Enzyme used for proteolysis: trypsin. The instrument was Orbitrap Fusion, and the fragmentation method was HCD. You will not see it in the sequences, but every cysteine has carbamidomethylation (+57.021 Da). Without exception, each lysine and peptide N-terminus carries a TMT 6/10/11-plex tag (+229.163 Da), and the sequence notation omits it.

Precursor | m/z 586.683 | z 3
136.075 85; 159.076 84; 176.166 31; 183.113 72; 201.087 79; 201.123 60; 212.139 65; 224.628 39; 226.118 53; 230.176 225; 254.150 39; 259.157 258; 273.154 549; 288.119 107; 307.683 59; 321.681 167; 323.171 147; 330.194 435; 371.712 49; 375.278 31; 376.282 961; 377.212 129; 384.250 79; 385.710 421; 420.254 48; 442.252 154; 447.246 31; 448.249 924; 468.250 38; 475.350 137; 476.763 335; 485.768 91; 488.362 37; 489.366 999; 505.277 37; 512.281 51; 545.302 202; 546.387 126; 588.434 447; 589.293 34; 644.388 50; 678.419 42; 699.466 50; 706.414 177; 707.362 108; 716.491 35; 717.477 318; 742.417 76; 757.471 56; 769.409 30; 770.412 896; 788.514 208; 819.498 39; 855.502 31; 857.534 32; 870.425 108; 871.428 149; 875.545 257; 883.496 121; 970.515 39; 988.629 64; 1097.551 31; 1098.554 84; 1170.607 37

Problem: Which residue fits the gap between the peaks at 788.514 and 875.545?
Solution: The step is 87.031; serine (S) has residue mass 87.032 and matches it.

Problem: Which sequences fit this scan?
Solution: M[Oxidation]APPQISAEVLK
Confidence: 0.99

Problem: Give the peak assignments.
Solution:
y2	489.366
y1	376.282
b2	448.249
b5	770.412
y3	588.434
y4	717.477
y6	875.545
y5	788.514
b3	545.302
b5-CH4SO	706.414
b1	377.212
b6	883.496
int(SAE)	288.119
int(SA)	159.076
int(AE)	201.087
b2-CH4SO	384.250
a5	742.417
int(IS-H2O)	183.113
y7	988.629
int(IS)	201.123
int(PQ)	226.118
y4-H2O	699.466
a2	420.254
b6-CH4SO	819.498
b7	970.515
b9	1170.607
y6-H2O	857.534
a6	855.502

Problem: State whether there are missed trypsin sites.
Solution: No site was missed.